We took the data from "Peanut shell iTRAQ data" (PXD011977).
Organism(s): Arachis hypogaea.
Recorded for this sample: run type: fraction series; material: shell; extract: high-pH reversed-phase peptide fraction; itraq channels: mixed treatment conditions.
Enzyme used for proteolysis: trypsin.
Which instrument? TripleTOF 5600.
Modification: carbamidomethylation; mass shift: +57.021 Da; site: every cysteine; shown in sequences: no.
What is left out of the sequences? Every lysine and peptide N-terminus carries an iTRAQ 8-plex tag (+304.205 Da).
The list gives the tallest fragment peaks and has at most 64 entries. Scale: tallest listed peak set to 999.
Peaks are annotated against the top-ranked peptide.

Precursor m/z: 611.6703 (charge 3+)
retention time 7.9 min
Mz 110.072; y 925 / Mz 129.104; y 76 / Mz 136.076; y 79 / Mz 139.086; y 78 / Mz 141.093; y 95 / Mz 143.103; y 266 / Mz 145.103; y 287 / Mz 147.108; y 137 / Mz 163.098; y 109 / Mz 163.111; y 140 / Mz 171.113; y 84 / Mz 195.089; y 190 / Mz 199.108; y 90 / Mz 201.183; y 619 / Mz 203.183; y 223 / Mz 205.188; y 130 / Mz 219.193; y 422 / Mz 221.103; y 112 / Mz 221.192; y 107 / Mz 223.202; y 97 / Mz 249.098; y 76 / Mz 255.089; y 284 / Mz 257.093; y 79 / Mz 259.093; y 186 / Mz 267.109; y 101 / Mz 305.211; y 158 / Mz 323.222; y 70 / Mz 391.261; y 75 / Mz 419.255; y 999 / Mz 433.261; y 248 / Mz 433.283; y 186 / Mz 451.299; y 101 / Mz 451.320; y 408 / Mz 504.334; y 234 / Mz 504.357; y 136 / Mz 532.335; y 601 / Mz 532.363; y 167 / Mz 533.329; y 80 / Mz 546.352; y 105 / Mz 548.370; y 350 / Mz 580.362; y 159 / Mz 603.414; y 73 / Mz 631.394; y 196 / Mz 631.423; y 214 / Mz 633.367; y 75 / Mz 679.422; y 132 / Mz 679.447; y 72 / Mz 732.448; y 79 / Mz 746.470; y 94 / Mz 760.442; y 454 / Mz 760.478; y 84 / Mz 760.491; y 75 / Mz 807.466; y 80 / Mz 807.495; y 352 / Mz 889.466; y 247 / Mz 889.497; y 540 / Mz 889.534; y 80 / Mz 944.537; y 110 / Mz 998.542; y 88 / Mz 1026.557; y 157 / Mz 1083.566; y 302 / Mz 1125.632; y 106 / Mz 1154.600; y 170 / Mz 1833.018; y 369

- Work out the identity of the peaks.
  110.072: imm(H) | 171.113: internal AV | 195.089: internal HG | 249.098: internal EH-H2O | 259.093: internal EE | 267.109: internal EH | 305.211: whole tag | 391.261: a1 | 419.255: b1 | 451.320: y1 | 532.335: b2 | 580.362: y2 | 603.414: a3 | 679.422: y3 | 732.448: y4-H2O | 760.442: b4 | 807.495: y5 | 889.497: b5 | 944.537: y6 | 1026.557: b6 | 1083.566: b7 | 1154.600: b8 | 1833.018: prec

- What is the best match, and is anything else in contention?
  NIVEEHGAVEK
Confidence: firm, 99%